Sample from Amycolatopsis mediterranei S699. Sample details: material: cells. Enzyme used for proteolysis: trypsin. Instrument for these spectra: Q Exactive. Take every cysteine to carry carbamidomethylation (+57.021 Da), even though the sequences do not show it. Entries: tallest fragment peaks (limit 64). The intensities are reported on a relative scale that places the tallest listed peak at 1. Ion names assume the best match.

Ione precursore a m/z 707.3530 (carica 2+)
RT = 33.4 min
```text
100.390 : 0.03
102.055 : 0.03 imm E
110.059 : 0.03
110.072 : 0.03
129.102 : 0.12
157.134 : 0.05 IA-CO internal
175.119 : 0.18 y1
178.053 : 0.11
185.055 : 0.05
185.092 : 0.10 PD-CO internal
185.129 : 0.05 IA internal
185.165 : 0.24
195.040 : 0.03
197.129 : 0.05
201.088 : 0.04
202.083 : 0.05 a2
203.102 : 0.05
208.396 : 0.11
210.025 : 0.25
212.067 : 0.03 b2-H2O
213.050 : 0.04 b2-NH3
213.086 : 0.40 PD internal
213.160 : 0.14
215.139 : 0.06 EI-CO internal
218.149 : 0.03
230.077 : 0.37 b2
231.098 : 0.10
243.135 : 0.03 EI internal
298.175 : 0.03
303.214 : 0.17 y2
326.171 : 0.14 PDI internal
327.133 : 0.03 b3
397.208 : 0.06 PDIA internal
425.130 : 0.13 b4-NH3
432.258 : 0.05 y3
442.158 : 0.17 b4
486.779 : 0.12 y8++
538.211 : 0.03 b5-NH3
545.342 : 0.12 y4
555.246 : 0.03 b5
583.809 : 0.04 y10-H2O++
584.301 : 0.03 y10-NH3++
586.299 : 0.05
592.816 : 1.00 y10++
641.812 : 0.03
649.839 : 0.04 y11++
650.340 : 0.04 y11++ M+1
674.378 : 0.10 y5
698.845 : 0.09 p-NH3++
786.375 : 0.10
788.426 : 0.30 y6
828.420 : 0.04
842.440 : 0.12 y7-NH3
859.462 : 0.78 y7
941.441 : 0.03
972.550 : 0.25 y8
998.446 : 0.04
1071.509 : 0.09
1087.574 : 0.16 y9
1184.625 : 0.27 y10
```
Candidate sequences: {"DNPDIANEIEKR": "confident, 99%"}
Formula: C58H96N18O23
Monoisotopic mass: 1412.6896 Da
Mass error: +1.3 ppm
Share of listed intensity explained: 76%
Cleavages seen: 11 of 11
Organism: Amycolatopsis mediterranei
Measured neutral mass: 1412.691 Da
Stretches of unproven order: none